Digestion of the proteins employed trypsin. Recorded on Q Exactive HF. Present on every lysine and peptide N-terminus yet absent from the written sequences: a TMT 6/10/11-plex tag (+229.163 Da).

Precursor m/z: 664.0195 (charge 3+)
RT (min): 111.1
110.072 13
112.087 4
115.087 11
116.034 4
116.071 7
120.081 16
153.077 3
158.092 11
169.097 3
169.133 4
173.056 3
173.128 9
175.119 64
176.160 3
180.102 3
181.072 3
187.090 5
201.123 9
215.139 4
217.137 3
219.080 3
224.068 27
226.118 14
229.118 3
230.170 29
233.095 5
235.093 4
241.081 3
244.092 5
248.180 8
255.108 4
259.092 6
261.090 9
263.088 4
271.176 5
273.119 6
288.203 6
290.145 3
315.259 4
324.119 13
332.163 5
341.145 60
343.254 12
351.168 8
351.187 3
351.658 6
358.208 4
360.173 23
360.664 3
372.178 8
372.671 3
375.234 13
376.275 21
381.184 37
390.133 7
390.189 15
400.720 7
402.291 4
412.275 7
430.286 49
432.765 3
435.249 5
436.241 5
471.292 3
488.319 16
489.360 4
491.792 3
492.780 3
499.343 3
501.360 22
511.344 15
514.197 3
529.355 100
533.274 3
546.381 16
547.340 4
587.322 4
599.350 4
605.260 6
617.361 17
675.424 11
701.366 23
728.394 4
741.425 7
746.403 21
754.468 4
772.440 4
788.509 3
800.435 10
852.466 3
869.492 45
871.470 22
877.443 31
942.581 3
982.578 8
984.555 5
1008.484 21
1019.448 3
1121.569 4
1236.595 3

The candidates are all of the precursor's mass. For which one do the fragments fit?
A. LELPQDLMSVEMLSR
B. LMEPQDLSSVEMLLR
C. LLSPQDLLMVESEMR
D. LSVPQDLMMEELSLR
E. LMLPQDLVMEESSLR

Candidate D.

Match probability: 0.99
Fragment ions: 529.355 (b3) | 175.119 (y1) | 341.145 (int. PQD) | 430.286 (b2) | 869.492 (b6) | 877.443 (y7) | 230.170 (cleaved tag) | 501.360 (a3) | 1008.484 (y8) | 746.403 (y6) | 617.361 (y5) | 488.319 (y4) | 511.344 (b3-H2O) | 226.118 (int. PQ) | 375.234 (y3) | 343.254 (b1) | 158.092 (y1-NH3) | 261.090 (int. ME) | 201.123 (int. LS) | 173.128 (int. LS-CO) | 372.178 (int. EEL) | 982.578 (b7) | 390.133 (int. MEE) | 412.275 (b2-H2O) | 259.092 (int. EE) | 288.203 (y2) | 233.095 (int. ME-CO) | 244.092 (int. QD) | 271.176 (y2-NH3) | 235.093 (int. MM-CO) | 358.208 (y3-NH3) | 754.468 (b5) | 315.259 (a1) | 402.291 (a2) | 112.087 (Imm-R-NH3) | 1121.569 (y9) | 728.394 (y6-H2O) | 599.350 (y5-H2O) | 263.088 (int. MM) | 241.081 (int. EE-H2O) | 1236.595 (y10) | 229.118 (int. DL) | 852.466 (b6-NH3) | 471.292 (y4-NH3)